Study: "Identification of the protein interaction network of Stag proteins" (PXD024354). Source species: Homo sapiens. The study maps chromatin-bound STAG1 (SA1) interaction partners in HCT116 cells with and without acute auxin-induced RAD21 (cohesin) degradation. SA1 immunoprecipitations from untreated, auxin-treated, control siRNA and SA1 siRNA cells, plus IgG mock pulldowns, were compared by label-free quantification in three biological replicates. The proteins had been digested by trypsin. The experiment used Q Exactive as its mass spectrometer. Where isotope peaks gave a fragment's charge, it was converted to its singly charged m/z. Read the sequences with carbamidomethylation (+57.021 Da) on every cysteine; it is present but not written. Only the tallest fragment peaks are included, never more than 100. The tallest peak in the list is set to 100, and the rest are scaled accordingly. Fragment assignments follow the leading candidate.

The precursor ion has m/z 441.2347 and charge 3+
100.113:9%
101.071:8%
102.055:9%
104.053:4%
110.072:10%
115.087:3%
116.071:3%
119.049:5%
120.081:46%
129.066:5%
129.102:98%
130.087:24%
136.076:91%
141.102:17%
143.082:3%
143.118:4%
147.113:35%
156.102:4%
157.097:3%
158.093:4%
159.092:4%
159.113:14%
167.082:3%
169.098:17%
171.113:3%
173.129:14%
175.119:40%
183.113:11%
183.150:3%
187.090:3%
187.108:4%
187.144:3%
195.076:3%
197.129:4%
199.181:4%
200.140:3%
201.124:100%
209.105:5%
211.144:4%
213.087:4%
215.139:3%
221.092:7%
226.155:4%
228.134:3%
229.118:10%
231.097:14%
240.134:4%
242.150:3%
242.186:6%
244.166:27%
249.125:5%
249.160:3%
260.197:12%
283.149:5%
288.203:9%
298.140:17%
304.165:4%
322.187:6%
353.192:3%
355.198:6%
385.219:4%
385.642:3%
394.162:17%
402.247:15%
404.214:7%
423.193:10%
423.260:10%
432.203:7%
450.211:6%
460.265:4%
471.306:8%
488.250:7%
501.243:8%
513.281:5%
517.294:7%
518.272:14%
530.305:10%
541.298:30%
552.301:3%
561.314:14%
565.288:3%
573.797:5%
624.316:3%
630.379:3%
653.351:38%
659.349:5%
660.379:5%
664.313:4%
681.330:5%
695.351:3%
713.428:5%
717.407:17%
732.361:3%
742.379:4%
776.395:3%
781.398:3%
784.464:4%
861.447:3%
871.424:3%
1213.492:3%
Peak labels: 136.076 (imm. Y); 175.119 (y1); 541.298 (b5); 101.071 (imm. Q); 158.093 (y1-NH3); 159.092 (imm. W); 781.398 (y6); 871.424 (b8)
Peptide candidates: {"TTQPIWGSLYR": 0.35}
Neutral mass: 1320.682 Da